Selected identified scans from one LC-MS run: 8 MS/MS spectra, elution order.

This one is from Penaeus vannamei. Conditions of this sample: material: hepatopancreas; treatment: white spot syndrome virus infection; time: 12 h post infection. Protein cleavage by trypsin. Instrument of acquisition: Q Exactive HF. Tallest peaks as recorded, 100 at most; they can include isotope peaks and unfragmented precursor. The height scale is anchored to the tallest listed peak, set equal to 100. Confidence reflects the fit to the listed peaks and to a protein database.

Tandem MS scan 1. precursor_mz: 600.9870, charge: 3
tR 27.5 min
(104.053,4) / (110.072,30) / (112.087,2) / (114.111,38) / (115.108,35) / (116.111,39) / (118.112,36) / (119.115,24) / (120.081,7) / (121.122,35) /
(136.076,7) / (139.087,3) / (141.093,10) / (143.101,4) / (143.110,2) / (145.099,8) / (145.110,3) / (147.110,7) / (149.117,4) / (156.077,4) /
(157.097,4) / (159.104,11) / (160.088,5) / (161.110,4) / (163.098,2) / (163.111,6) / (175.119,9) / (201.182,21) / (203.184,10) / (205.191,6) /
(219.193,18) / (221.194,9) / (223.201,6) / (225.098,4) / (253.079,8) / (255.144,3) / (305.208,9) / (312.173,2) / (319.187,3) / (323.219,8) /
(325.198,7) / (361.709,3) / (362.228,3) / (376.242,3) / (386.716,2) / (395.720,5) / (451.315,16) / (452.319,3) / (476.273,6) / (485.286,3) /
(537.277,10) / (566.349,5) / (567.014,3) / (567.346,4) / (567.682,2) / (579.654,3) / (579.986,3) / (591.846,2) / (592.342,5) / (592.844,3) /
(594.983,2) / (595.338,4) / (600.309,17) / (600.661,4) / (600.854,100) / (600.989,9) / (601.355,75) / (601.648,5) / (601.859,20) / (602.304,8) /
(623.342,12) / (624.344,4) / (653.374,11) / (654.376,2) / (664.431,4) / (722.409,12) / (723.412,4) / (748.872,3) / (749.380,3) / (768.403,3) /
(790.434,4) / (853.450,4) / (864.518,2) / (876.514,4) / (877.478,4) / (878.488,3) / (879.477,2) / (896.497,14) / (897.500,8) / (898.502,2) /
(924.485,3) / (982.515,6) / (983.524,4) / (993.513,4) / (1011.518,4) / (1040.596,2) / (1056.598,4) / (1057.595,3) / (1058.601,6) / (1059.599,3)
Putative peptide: (+304.21)-GNFVMASHSDK(+304.21)
Est. probability: 99%
Competing matches: nothing close
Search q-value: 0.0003
Assigned peaks: 451.315 y1 +K(+304.21), 566.349 y2 +D, 653.374 y3 +S, 790.434 y4 +H, 395.720 y4++, 362.228 b1 +(+304.21)-G, 476.273 b2 +N, 623.342 b3 +F, 722.409 b4 +V, 853.450 b5 +M, 924.485 b6 +A, 1011.518 b7 +S, 386.716 y4-H2O++, 993.513 b7-H2O, 595.338 a3, 896.497 a6, 983.524 a7, 594.983 precursor-H2O+++, 600.989 precursor+++, 104.053 immonium M, 110.072 immonium H, 305.208 intact tag, 114.111 reporter ion, 115.108 reporter ion, 116.111 reporter ion, 118.112 reporter ion, 119.115 reporter ion, 121.122 reporter ion, 452.319 y1 isotope, 567.346 y2 isotope, 624.344 b3 isotope, 654.376 y3 isotope, 723.412 b4 isotope, 897.500 a6 isotope, 898.502 a6 2nd isotope

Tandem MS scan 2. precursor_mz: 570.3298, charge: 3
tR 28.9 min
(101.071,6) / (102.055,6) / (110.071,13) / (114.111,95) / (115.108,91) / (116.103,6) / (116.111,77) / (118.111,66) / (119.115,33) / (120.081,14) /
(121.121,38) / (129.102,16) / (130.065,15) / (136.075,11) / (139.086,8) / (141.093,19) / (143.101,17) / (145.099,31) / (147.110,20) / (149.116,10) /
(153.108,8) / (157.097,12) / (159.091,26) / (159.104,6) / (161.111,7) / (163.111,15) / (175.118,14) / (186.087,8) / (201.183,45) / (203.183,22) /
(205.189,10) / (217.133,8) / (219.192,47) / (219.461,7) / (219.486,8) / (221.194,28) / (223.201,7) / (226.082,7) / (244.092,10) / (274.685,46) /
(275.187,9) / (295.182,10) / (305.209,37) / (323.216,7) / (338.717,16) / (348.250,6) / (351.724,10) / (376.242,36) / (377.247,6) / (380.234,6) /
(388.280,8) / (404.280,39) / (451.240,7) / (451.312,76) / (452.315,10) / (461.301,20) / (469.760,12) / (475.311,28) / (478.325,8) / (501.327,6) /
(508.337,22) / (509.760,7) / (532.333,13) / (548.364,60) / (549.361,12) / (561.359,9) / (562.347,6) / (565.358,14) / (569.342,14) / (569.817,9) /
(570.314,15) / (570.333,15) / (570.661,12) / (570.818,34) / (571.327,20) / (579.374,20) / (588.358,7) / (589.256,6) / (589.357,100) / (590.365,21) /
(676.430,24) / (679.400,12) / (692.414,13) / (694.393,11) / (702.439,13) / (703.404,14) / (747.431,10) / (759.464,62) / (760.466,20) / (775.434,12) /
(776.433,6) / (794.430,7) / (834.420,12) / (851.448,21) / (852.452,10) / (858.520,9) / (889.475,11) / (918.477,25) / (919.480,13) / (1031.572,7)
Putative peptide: (+304.21)-VGQLGVGDNNK(+304.21)
Est. probability: 99%
Competing matches: nothing close
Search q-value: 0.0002
Assigned peaks: 451.312 y1 +K(+304.21), 565.358 y2 +N, 679.400 y3 +N, 794.430 y4 +D, 851.448 y5 +G, 404.280 b1 +(+304.21)-V, 461.301 b2 +G, 589.357 b3 +Q, 702.439 b4 +L, 759.464 b5 +G, 858.520 b6 +V, 834.420 y5-NH3, 561.359 a3, 101.071 immonium Q, 305.209 intact tag, 114.111 reporter ion, 115.108 reporter ion, 116.103 reporter ion, 116.111 reporter ion, 118.111 reporter ion, 119.115 reporter ion, 121.121 reporter ion, 452.315 y1 isotope, 590.365 b3 isotope, 760.466 b5 isotope, 852.452 y5 isotope

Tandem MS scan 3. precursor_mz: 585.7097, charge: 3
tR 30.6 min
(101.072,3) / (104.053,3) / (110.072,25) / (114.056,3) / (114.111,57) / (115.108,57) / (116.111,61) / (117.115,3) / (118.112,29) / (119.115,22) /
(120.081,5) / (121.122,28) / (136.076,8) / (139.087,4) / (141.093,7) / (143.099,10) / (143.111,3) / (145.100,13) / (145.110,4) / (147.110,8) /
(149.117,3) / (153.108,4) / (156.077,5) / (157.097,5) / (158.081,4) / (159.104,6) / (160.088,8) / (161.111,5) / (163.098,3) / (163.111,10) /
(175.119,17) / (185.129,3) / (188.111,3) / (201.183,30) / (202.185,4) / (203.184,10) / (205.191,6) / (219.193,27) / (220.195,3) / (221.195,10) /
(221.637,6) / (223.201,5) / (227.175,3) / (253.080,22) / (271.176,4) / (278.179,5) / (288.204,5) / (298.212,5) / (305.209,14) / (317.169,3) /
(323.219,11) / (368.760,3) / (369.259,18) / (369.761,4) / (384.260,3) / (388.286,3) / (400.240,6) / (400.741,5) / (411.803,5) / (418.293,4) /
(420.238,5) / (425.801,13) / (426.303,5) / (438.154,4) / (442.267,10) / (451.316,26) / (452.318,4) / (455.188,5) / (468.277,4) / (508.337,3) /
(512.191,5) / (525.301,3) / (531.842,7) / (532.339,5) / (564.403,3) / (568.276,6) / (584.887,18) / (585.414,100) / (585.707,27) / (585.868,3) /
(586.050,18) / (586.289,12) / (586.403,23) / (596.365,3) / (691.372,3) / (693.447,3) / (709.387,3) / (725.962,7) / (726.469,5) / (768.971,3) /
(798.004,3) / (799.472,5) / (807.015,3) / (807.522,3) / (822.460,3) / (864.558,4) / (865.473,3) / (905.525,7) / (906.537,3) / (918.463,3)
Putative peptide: (+304.21)-K(+304.21)LPDELK(+304.21)
Est. probability: 90%
Competing matches: nothing close
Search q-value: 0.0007
Assigned peaks: 451.316 y1 +K(+304.21), 564.403 y2 +L, 693.447 y3 +E, 905.525 y5 +PD, 369.259 b1++ +(+304.21)-K(+304.21), 425.801 b2++ +L, 531.842 b4++ +PD, 596.365 b5++ +E, 585.707 precursor+++, 114.111 reporter ion, 115.108 reporter ion, 116.111 reporter ion, 117.115 reporter ion, 118.112 reporter ion, 119.115 reporter ion, 121.122 reporter ion, 369.761 b1++ isotope, 426.303 b2++ isotope, 452.318 y1 isotope, 532.339 b4++ isotope

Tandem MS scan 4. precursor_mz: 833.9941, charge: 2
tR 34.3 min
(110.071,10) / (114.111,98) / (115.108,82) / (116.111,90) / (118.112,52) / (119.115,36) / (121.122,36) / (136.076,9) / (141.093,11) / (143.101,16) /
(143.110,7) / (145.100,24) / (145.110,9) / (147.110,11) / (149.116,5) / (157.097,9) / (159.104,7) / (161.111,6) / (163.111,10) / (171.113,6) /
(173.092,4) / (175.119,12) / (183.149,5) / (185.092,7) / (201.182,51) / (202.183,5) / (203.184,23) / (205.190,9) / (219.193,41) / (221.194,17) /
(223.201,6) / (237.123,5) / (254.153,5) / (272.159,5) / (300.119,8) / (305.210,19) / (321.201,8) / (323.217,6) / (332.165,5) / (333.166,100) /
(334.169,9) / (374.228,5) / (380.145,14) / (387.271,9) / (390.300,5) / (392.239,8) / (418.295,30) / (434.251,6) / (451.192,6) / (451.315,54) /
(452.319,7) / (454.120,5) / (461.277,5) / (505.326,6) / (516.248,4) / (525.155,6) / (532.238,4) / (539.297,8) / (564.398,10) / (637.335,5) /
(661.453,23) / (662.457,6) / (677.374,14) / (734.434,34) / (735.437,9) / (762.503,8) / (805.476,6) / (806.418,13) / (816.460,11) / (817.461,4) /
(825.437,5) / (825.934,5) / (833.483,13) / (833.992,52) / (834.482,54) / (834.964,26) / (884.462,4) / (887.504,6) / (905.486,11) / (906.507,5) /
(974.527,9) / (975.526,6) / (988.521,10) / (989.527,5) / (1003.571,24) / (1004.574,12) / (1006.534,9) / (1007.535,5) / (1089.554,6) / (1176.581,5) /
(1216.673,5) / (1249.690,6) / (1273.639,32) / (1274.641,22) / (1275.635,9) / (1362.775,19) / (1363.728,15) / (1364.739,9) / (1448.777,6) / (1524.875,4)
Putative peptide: (+304.21)-LSGDEVTPIK(+304.21)
Est. probability: 99%
Competing matches: nothing close
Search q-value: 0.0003
Assigned peaks: 451.315 y1 +K(+304.21), 564.398 y2 +I, 661.453 y3 +P, 762.503 y4 +T, 1249.690 y9, 418.295 b1 +(+304.21)-L, 505.326 b2 +S, 677.374 b4 +GD, 806.418 b5 +E, 905.486 b6 +V, 1006.534 b7 +T, 1216.673 b9 +PI, 988.521 b7-H2O, 390.300 a1, 833.992 precursor++, 305.210 intact tag, 114.111 reporter ion, 115.108 reporter ion, 116.111 reporter ion, 118.112 reporter ion, 119.115 reporter ion, 121.122 reporter ion, 452.319 y1 isotope, 662.457 y3 isotope, 989.527 b7-H2O isotope, 1007.535 b7 isotope

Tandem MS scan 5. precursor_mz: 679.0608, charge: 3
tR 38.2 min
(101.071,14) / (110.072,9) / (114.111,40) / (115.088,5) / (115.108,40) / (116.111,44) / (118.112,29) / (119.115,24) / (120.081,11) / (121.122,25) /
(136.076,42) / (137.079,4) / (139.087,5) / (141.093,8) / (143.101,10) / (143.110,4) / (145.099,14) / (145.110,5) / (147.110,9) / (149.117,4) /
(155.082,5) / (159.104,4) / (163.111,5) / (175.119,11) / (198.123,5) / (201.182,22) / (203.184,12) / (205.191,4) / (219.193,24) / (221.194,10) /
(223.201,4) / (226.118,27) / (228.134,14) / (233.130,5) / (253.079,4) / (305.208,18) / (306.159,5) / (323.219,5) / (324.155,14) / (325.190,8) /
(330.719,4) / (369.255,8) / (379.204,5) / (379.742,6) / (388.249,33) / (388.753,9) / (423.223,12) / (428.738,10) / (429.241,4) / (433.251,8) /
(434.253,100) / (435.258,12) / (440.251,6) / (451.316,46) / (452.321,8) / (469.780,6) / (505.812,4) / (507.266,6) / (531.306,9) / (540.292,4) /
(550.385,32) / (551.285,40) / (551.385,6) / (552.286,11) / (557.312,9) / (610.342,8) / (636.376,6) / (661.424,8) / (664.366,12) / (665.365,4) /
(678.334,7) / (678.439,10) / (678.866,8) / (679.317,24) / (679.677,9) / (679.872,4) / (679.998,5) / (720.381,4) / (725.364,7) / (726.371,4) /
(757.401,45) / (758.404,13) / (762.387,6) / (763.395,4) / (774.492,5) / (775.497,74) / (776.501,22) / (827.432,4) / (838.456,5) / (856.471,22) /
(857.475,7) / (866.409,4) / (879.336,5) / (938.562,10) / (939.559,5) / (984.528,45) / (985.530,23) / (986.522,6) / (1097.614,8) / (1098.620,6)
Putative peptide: (+304.21)-EPPEVQIYPQVK(+304.21)
Est. probability: 99%
Competing matches: nothing close
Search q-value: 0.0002
Assigned peaks: 451.316 y1 +K(+304.21), 550.385 y2 +V, 775.497 y4 +PQ, 388.249 y4++, 938.562 y5 +Y, 469.780 y5++, 434.253 b1 +(+304.21)-E, 531.306 b2 +P, 757.401 b4 +PE, 856.471 b5 +V, 984.528 b6 +Q, 1097.614 b7 +I, 661.424 y3-NH3, 379.742 y4-NH3++, 610.342 b3-H2O, 838.456 b5-H2O, 198.123 int PQ-CO, 226.118 int PQ, 228.134 int VQ, 324.155 int PPE, 423.223 int PPEV, 551.285 int PPEVQ, 664.366 int PPEVQI, 101.071 immonium Q, 136.076 immonium Y, 114.111 reporter ion, 115.108 reporter ion, 116.111 reporter ion, 118.112 reporter ion, 119.115 reporter ion, 121.122 reporter ion, 137.079 immonium Y isotope, 388.753 y4++ isotope, 435.258 b1 isotope, 452.321 y1 isotope, 551.385 y2 isotope, 552.286 int PPEVQ isotope, 665.365 int PPEVQI isotope, 758.404 b4 isotope, 776.501 y4 isotope, 857.475 b5 isotope, 939.559 y5 isotope, 985.530 b6 isotope, 1098.620 b7 isotope

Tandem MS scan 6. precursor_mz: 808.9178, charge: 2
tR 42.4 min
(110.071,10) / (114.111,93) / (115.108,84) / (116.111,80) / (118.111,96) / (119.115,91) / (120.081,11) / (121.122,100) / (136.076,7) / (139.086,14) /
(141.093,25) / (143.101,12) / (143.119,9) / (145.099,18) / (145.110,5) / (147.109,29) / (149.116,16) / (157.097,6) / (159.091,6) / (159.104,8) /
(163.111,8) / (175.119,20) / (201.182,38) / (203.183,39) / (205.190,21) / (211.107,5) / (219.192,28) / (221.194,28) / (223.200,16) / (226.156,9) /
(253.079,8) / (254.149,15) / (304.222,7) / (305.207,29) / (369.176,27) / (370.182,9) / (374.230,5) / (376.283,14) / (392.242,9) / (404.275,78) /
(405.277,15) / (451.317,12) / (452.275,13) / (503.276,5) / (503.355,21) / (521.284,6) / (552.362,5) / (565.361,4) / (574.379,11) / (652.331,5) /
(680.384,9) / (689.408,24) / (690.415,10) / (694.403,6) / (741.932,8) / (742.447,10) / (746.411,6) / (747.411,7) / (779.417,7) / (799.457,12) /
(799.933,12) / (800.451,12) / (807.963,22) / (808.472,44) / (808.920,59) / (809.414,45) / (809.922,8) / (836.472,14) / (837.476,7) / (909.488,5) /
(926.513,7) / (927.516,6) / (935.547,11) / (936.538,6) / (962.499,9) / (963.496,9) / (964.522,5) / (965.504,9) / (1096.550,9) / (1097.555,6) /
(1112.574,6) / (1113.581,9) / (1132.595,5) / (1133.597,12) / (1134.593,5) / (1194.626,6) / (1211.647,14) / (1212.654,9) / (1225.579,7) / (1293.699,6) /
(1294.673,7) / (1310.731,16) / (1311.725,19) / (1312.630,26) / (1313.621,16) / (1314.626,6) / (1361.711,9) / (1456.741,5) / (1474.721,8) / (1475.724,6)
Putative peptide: (+304.21)-SEMSVFETNIR
Est. probability: 90%
Competing matches: nothing close
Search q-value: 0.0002
Assigned peaks: 175.119 y1 +R, 779.417 y6, 965.504 y8 +SV, 1096.550 y9 +M, 1225.579 y10 +E, 392.242 b1 +(+304.21)-S, 521.284 b2 +E, 652.331 b3 +M, 503.276 b2-H2O, 808.920 precursor++, 114.111 reporter ion, 115.108 reporter ion, 116.111 reporter ion, 118.111 reporter ion, 119.115 reporter ion, 121.122 reporter ion, 1097.555 y9 isotope

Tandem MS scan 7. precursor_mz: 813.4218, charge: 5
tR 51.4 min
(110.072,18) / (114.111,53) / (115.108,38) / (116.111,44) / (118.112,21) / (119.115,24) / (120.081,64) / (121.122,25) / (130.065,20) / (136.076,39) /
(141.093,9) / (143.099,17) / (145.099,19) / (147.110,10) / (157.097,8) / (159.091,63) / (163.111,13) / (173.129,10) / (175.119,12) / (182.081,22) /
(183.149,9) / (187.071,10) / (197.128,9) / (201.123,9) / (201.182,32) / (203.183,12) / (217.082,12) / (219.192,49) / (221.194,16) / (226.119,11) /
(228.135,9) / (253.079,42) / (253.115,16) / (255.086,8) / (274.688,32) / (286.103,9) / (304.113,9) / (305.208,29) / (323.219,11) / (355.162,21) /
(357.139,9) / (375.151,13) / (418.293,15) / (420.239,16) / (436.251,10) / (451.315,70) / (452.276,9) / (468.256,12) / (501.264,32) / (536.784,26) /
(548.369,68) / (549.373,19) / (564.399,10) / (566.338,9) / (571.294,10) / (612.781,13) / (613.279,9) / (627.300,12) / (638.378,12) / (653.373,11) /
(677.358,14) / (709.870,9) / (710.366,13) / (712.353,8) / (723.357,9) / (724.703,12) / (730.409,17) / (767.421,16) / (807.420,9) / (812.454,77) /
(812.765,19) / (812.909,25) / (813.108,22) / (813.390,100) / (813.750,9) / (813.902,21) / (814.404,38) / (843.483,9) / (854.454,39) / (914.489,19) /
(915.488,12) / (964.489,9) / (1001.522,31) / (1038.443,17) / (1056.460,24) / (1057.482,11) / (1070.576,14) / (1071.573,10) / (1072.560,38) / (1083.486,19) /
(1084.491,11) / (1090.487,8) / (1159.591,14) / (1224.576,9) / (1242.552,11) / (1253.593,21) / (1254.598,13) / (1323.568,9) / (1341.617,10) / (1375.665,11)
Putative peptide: (+304.21)-MDMDTGTWVPAGEIGPEK(+304.21)EEFTVDGLTPK(+304.21)
Est. probability: 90%
Competing matches: nothing close
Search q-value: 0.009
Assigned peaks: 451.315 y1 +K(+304.21), 548.369 y2 +P, 274.688 y2++, 436.251 b1 +(+304.21)-M, 1056.460 b7, 1242.552 b8 +W, 1341.617 b9 +V, 1038.443 b7-H2O, 226.119 int PAG, 355.162 int PAGE, 375.151 int DTGT, 159.091 immonium W, 114.111 reporter ion, 115.108 reporter ion, 116.111 reporter ion, 118.112 reporter ion, 119.115 reporter ion, 121.122 reporter ion, 549.373 y2 isotope

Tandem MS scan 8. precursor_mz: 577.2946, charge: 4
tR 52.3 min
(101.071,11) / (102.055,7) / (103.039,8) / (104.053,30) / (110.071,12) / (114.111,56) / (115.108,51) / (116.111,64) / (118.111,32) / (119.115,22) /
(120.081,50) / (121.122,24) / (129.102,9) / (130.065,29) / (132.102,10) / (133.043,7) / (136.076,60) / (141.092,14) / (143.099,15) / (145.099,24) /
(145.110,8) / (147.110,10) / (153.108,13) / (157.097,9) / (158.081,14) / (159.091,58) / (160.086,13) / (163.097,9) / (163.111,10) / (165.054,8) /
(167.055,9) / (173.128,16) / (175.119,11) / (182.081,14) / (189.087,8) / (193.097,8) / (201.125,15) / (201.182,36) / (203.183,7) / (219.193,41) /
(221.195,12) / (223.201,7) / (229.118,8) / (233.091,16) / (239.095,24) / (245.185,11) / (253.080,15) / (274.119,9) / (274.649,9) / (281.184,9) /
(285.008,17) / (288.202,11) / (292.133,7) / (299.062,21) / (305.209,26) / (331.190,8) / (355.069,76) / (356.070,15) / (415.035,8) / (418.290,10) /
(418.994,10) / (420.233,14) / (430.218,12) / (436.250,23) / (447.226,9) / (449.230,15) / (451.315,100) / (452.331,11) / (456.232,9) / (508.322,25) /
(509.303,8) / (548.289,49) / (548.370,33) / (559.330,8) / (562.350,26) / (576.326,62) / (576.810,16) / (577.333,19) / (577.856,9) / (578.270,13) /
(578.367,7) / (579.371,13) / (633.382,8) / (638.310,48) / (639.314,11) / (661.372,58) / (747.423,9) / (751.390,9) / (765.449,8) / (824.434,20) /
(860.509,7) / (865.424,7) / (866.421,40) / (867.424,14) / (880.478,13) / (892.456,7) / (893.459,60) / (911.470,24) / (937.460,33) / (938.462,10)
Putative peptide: (+304.21)-MSDLDAMATSVDWQK(+304.21)
Est. probability: 99%
Competing matches: nothing close
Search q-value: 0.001
Assigned peaks: 451.315 y1 +K(+304.21), 579.371 y2 +Q, 765.449 y3 +W, 880.478 y4 +D, 892.456 y13++, 436.250 b1 +(+304.21)-M, 638.310 b3 +SD, 751.390 b4 +L, 866.421 b5 +D, 937.460 b6 +A, 562.350 y2-NH3, 274.119 int AMA, 101.071 immonium Q, 104.053 immonium M, 159.091 immonium W, 305.209 intact tag, 114.111 reporter ion, 115.108 reporter ion, 116.111 reporter ion, 118.111 reporter ion, 119.115 reporter ion, 121.122 reporter ion, 639.314 b3 isotope, 867.424 b5 isotope, 938.462 b6 isotope